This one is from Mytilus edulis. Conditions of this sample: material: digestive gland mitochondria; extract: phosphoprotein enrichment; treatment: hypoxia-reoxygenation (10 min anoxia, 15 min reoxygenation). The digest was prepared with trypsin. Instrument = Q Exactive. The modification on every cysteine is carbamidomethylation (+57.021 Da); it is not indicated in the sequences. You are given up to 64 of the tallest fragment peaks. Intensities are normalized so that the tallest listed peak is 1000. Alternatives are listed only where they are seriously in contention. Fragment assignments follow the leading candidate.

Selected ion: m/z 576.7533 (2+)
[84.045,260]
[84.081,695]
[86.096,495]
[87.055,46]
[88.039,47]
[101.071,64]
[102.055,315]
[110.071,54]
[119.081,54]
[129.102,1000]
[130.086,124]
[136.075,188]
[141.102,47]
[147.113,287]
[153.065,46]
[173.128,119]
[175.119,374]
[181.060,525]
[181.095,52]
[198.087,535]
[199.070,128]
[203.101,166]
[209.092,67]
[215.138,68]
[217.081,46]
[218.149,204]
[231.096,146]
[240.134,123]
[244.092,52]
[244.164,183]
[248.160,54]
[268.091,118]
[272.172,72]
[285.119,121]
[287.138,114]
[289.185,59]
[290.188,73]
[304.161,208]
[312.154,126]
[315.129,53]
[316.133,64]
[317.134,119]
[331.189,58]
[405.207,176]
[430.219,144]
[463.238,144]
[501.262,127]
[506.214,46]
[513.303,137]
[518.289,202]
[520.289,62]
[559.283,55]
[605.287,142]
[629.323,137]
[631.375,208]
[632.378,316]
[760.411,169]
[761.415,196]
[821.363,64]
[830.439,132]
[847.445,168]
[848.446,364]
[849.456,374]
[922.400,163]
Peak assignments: 175.119 y1, 102.055 immonium E, 84.045 immonium E-18, 304.161 y2, 203.101 a2, 922.400 y8, 231.096 b2, 605.287 y5, 287.138 y2-17, 821.363 y7, 88.039 immonium D, 506.214 y4
Shortlist:
  TETTDVSDER (prob. 0.90)
Elemental formula: C44H73N13O23 | Theoretical neutral mass: 1151.4942 Da | Mass error: -1.9 ppm | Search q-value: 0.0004 | Order taken from the database: T1-E2, T4-D5, S7-D8